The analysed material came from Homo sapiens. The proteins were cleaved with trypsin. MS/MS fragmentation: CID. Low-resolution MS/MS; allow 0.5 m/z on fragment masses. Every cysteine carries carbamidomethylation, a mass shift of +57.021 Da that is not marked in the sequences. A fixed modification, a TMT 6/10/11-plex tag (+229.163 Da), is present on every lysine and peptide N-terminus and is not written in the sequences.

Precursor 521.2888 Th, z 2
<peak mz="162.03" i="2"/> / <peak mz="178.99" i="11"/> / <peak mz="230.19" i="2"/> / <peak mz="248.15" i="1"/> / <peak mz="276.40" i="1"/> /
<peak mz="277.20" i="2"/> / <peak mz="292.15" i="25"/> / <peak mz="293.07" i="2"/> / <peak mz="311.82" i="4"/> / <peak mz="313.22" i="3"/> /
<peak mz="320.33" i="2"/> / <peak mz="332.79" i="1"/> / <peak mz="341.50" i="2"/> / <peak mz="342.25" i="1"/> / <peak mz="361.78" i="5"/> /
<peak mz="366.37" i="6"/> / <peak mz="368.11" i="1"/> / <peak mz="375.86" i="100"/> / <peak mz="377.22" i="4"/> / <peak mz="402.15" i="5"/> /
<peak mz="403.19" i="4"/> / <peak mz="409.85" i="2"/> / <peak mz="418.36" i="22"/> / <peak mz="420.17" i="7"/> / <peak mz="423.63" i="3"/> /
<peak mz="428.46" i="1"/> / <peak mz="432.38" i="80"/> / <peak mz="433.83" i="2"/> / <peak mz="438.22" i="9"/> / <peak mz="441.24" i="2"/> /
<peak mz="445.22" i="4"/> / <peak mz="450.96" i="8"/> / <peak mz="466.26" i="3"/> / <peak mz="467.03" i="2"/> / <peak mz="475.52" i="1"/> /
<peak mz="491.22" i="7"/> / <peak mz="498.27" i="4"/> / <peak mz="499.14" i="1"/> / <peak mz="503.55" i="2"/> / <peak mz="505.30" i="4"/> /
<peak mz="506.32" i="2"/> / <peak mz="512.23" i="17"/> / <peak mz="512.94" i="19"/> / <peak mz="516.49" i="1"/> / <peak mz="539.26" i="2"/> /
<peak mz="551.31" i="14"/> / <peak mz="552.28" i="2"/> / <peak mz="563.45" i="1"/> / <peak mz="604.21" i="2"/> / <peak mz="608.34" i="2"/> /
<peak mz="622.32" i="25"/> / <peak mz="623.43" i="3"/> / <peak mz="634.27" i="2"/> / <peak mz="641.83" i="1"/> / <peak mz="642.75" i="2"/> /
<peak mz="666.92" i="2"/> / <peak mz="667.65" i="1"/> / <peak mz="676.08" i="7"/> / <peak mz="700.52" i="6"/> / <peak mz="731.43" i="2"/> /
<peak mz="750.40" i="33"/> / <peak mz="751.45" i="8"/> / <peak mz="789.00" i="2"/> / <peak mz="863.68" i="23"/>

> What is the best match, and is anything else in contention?
AHIAQLC, probability 98%

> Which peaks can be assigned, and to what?
m/z 178.99: y1
m/z 292.15: y2
m/z 375.86: b5^2
m/z 402.15: y3-H2O
m/z 432.38: b6^2
m/z 438.22: b2
m/z 491.22: y4
m/z 512.23: precursor-H2O^2
m/z 551.31: b3
m/z 552.28: b3+i
m/z 622.32: b4
m/z 623.43: b4+i
m/z 750.40: b5
m/z 751.45: b5+i
m/z 863.68: b6